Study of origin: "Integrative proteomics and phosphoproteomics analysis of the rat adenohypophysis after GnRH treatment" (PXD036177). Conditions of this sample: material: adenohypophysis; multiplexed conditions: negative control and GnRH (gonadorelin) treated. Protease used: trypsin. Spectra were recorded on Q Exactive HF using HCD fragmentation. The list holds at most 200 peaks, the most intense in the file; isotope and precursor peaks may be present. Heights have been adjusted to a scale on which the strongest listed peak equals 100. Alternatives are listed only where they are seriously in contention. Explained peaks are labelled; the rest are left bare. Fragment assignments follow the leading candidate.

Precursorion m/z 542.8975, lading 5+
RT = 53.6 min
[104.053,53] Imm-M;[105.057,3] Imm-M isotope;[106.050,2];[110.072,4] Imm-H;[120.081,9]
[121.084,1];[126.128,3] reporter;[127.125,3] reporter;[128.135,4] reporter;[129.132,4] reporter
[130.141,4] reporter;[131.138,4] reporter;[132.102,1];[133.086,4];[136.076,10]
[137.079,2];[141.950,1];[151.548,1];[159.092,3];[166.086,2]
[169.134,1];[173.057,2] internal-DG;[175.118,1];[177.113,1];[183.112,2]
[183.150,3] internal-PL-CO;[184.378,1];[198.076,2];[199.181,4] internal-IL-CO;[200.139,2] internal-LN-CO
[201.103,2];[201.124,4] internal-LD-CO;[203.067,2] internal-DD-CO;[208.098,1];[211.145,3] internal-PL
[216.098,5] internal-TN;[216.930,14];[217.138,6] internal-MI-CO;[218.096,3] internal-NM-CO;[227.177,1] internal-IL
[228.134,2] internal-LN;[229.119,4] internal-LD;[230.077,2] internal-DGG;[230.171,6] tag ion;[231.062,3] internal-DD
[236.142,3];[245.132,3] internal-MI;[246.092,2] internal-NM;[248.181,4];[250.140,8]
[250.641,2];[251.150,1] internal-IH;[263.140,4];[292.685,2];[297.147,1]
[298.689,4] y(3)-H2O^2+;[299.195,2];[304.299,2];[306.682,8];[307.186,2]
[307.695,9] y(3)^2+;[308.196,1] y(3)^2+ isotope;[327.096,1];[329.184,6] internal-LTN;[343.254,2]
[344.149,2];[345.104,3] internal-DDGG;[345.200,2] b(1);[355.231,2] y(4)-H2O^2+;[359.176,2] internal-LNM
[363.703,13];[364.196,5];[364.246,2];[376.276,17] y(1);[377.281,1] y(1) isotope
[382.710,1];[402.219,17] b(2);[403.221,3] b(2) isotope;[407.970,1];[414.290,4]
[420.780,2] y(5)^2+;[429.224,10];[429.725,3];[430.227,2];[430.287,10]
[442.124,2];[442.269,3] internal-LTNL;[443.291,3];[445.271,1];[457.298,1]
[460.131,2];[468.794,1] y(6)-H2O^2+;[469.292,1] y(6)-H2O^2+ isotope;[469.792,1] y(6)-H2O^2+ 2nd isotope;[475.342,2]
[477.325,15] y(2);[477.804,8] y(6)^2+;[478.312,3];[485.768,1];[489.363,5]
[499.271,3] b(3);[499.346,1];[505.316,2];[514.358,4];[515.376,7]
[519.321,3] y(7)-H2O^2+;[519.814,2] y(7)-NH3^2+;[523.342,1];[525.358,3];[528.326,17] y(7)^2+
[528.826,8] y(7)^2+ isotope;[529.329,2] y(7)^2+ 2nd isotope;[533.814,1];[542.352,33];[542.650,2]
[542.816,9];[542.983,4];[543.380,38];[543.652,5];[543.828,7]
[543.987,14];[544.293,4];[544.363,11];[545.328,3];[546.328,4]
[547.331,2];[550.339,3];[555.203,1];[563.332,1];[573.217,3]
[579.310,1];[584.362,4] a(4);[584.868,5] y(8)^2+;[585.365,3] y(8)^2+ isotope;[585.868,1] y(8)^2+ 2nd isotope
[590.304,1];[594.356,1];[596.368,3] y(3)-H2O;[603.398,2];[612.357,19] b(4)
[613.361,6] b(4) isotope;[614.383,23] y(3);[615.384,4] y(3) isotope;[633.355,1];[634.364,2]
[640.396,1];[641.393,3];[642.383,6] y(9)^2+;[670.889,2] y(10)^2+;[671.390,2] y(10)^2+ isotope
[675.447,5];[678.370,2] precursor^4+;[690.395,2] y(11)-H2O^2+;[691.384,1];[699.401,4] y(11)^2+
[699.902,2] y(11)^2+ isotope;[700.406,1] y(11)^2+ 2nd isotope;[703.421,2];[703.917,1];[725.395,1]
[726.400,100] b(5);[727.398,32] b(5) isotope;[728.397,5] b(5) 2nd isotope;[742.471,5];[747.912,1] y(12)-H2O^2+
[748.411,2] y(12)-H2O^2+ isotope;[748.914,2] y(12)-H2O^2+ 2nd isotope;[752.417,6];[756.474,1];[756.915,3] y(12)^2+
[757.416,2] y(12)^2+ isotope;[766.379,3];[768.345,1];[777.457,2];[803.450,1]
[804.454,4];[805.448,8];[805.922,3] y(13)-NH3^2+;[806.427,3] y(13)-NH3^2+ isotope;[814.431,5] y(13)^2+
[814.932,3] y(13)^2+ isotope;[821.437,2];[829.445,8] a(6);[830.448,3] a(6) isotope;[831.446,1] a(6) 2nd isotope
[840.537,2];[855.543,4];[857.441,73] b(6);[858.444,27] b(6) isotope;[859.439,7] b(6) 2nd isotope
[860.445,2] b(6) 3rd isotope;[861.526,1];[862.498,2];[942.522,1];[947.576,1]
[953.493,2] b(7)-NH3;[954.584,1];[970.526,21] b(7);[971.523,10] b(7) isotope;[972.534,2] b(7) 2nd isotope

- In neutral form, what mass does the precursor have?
  Neutral mass = 5 × (m/z − 1.00728) = 2709.451 Da.

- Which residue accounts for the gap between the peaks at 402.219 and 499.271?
  It works out to 97.052, which fits proline (P) (residue mass 97.053).

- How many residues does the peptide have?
  21 residues long.

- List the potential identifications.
  (tmt)-DGPLNMILDDGGDLTNLIHTK(tmt)
ID confidence: 0.99

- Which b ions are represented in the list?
  b1, b2, b3, b4, b5, b6 and b7.